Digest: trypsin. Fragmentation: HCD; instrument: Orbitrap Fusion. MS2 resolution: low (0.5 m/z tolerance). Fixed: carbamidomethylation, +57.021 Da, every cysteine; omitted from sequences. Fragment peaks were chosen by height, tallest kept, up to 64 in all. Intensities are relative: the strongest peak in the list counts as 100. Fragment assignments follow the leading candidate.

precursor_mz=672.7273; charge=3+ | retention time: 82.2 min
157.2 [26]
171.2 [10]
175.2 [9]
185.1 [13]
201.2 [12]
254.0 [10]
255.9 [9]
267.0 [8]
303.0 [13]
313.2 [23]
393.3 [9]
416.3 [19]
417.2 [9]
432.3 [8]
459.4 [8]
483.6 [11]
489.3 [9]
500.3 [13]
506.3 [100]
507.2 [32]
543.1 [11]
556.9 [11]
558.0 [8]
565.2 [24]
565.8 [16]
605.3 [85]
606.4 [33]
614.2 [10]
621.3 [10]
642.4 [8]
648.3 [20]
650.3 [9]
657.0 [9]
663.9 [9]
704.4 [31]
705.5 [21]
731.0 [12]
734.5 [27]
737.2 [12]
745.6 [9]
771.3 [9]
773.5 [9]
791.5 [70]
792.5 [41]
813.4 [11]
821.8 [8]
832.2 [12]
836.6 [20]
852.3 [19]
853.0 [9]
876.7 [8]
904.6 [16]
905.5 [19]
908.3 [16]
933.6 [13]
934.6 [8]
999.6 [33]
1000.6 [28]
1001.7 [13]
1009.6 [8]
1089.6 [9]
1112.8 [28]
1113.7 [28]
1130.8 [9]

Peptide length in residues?
Residue count: 19.

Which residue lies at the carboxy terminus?
R = arginine.

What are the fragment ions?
{"y1-H2O": 157.2, "y1": 175.2, "b8²⁺": 416.3, "y4-NH3": 489.3, "b10²⁺ or y9-H2O²⁺": 500.3, "y4": 506.3, "y4 13C": 507.2, "b11²⁺": 556.9, "y5": 605.3, "y5 13C": 606.4, "b6": 621.3, "y12²⁺": 642.4, "b13²⁺": 657.0, "y6": 704.4, "b7": 734.5, "y7": 791.5, "y7 13C": 792.5, "y8": 904.6, "b10": 999.6, "b11": 1112.8}

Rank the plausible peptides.
SVSLHPLPPAILSVVPAYR
P(correct): 0.99

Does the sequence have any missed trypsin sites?
Zero missed sites.